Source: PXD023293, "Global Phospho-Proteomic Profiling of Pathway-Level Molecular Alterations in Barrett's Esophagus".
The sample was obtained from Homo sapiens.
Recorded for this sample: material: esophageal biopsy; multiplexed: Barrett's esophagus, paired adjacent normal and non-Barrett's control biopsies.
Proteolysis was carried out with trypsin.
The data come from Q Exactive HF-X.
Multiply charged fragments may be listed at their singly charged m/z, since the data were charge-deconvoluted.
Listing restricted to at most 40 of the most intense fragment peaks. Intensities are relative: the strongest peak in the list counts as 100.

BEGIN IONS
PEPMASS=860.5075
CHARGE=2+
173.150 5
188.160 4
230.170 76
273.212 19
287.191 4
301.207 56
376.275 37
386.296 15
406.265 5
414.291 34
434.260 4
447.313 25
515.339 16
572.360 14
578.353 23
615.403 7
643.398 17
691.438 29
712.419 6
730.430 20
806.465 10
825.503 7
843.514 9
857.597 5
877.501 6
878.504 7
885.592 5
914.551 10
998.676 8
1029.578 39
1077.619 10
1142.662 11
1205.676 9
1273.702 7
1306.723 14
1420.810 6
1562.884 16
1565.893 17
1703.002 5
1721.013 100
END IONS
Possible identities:
1. [+229.1629]-AITGASLADIMAK[+229.1629] (99%)
Modifications: a TMT 6/10/11-plex tag on the N-terminus and a TMT 6/10/11-plex tag on K13 | Theoretical neutral mass: 1719.0006 Da | Precursor mass error: -0.1 ppm | Explained intensity: 73% | Cleavages seen: 12 of 12 | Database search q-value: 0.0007 | Taxon: Homo sapiens
What each peak is: 230.170 (tag ion), 273.212 (a1), 301.207 (b1), 376.275 (y1), 386.296 (a2), 414.291 (b2), 447.313 (y2), 515.339 (b3), 572.360 (b4), 578.353 (y3), 615.403 (a5), 643.398 (b5), 691.438 (y4), 712.419 (b6-H2O), 730.430 (b6), 806.465 (y5), 825.503 (b7-H2O), 843.514 (b7), 877.501 (y6), 914.551 (b8), 1029.578 (b9), 1077.619 (y8), 1142.662 (b10), 1205.676 (y10), 1273.702 (b11), 1306.723 (y11)